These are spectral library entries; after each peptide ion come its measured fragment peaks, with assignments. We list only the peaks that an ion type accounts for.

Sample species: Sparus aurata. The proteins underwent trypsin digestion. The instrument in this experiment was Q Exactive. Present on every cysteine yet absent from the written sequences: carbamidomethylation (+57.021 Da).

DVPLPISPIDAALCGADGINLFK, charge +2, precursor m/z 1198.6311
<peaks>
183.149[100] int(PL-CO)
1674.849[88] y16
298.176[67] int(PIS)
211.144[63] int(PL)
312.155[48] b3
691.411[44] y6
1094.526[43] y10
1761.878[43] y17
1972.015[38] y19
1207.619[36] y11
1349.684[35] y13
1464.718[35] y14
1278.651[35] y12
508.311[31] int(PLPIS)
934.497[26] y9
215.102[25] b2
187.107[25] a2
521.307[23] y4
326.170[23] int(PID)
294.181[21] y2
986.509[20] y19(2+)
280.165[19] int(PIS-H2O)
623.337[17] int(PISPID)
308.197[15] int(PLP)
413.202[13] int(SPID)
425.237[11] b4
468.246[11] int(PIDAA)
806.437[10] y7
201.123[9] int(IS)
1577.793[9] y15
421.279[9] int(PLPI)
407.265[9] y3
397.244[7] a4
1077.500[7] y10-NH3
</peaks>
Est. probability: 99%

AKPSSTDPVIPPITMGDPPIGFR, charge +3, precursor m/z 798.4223
<peaks>
686.397[100] y6
996.534[29] b10
699.365[28] y13(2+)
488.198[15] int(PSSTD)
883.449[12] b9
1090.533[11] y10
308.197[9] int(IPP)
1300.669[7] y12
687.331[7] b7
858.444[6] y8
409.243[6] int(PPIT)
1397.723[5] y13
183.149[5] int(IP-CO)
989.488[5] y9
589.346[4] y5
968.541[4] a10
343.703[3] y6(2+)
669.373[3] y6-NH3
175.119[3] y1
197.128[3] int(PV)
1203.617[3] y11
801.423[3] y7
211.144[2] int(IP)
195.113[2] int(PP)
615.279[2] int(PITMGD)
978.522[2] b10-H2O
365.217[2] int(PPIG)
310.212[2] int(PVI)
540.285[2] int(PPITM)
855.458[2] a9
312.191[1] int(PIT)
379.208[1] y3
294.181[1] int(PIT-H2O)
312.155[1] int(DPV)
200.139[1] b2
</peaks>
Est. probability: 99%